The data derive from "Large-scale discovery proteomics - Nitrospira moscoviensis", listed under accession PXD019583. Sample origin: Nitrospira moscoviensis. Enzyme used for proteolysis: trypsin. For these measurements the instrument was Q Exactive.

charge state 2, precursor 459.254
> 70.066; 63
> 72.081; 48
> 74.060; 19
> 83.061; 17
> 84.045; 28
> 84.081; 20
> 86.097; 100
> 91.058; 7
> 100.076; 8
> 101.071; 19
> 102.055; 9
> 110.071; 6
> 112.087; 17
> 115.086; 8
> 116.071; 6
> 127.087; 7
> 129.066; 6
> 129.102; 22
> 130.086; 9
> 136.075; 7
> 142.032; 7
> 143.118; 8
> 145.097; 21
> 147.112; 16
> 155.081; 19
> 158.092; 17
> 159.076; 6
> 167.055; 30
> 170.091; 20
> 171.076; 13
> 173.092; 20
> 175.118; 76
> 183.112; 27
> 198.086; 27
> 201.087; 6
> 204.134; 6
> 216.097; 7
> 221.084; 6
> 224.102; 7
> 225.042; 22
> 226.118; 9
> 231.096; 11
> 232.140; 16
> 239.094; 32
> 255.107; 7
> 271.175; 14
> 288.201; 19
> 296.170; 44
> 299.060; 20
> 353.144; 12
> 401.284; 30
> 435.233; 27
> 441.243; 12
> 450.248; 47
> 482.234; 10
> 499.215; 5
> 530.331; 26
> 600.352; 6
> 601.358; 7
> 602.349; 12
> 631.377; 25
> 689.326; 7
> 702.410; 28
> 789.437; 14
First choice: QSATEIIR (99%)
Modified residues: none
Molecular formula: C38H68N12O14
Monoisotopic mass: 916.4978 Da
Intensity explained: 43%
Backbone bonds with an ion: 7 of 7
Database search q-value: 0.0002
Source protein: HEAT repeat domain-containing protein (NITMOv2_4495, A0A0K2GJ17)
Protein positions: 178-185
Taxon: Nitrospira moscoviensis
Order not fixed by the main ion series: none
Matched peaks: 175.118 is y1+ | 288.201 is y2+ | 401.284 is y3+ | 530.331 is y4+ | 631.377 is y5+ | 702.410 is y6+ | 789.437 is y7+ | 216.097 is b2+ | 158.092 is y1-NH3+ | 271.175 is y2-NH3+ | 198.086 is b2-H2O+ | 499.215 is b5-H2O+ | 101.071 is a1+ | 450.248 is p-H2O++ | 74.060 is imm T | 84.045 is imm E-H2O | 86.097 is imm L/I | 102.055 is imm E | 112.087 is imm R-NH3